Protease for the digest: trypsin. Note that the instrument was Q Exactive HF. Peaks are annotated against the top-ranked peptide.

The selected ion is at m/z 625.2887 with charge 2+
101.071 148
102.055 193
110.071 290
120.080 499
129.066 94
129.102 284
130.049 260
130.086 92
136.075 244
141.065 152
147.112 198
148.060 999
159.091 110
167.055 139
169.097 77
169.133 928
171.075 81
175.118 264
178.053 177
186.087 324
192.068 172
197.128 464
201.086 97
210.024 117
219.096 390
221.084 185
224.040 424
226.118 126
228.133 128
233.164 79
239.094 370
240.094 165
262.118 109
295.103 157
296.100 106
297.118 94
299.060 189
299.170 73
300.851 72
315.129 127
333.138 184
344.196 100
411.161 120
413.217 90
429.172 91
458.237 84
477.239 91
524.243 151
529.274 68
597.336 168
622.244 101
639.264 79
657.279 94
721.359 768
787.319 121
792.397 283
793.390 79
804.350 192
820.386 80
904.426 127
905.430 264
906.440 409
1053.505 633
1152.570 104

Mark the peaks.
y1 148.060, y2 219.096, y4 333.138, b3 315.129, b4 429.172, b6 657.279, b7 804.350, y1-H2O 130.049, y2-H2O 201.086, b3-H2O 297.118, b4-H2O 411.161, b5-H2O 524.243, b6-H2O 639.264, b7-NH3 787.319, a1 102.055, internal-GGA 186.087, internal-IGG 228.133, internal-IGGA 299.170, immonium Q 101.071, immonium F 120.080

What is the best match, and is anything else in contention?
EGQNLDFIGGAE (very strong, 99%)

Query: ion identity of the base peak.
You are looking at y1 at m/z 148.060, which corresponds to the last residue (E), charge 1+.

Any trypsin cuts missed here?
Missed cleavages: none.